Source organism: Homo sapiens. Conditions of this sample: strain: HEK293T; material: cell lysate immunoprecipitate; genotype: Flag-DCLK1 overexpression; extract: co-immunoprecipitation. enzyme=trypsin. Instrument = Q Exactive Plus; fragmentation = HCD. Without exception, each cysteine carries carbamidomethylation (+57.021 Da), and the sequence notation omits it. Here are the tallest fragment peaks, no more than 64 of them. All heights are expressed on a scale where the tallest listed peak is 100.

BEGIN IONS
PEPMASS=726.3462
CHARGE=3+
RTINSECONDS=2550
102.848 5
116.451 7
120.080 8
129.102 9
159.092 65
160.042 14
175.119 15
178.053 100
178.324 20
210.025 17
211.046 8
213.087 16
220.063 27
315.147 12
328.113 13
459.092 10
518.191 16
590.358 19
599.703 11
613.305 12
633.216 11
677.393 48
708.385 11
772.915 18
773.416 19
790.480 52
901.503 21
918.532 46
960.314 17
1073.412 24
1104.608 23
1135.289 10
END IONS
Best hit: DPTGM(+15.99)DPDDIWQLSSSLKR
Est. probability: 99%
Modifications: oxidation on M5; Formula: C92H145N25O34S; Calculated mass: 2176.0106 Da; Intensity explained: 62%; Cleavages seen: 10 of 18; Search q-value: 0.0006; Taxon: Homo sapiens; Order not shown by the fragments: D1-P2, T3-M5, P7-D9, S15-K18
Ion assignments: 175.119 (y1+) | 590.358 (y5+) | 677.393 (y6+) | 790.480 (y7+) | 918.532 (y8+) | 1104.608 (y9+) | 772.915 (y13++) | 213.087 (b2+) | 518.191 (b5+) | 633.216 (b6+) | 960.314 (b9+) | 1073.412 (b10+) | 901.503 (y8-NH3+) | 315.147 (int(WQ)) | 328.113 (int(DPD)) | 159.092 (imm. W) | 773.416 (y13++ M+1)